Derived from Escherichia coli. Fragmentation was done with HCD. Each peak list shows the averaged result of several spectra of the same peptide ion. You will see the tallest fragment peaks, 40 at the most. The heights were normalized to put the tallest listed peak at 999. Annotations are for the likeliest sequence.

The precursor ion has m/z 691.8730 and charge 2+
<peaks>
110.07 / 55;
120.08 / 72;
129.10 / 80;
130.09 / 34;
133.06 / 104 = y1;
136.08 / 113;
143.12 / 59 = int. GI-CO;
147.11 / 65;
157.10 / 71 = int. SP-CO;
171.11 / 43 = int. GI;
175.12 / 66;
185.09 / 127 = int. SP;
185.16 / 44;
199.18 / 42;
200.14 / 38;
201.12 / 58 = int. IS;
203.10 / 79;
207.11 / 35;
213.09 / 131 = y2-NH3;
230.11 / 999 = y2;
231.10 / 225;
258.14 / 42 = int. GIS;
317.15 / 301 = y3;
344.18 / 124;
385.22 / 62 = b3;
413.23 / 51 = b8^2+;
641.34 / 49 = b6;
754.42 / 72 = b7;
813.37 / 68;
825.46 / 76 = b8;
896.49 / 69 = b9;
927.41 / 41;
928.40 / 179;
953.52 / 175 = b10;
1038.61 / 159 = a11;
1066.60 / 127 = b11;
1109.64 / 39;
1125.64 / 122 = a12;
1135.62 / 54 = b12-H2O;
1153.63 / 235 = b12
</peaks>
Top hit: RLDNAALAAGISPN
Match probability: 0.99
Calculated monoisotopic mass: 1381.7314 Da
Intensity explained: 69%
Protein match: 4-alpha-glucanotransferase (malQ, P15977)
Protein positions: 5-18
Organism: Escherichia coli
Stretches of unproven order: R1-D3, N4-A6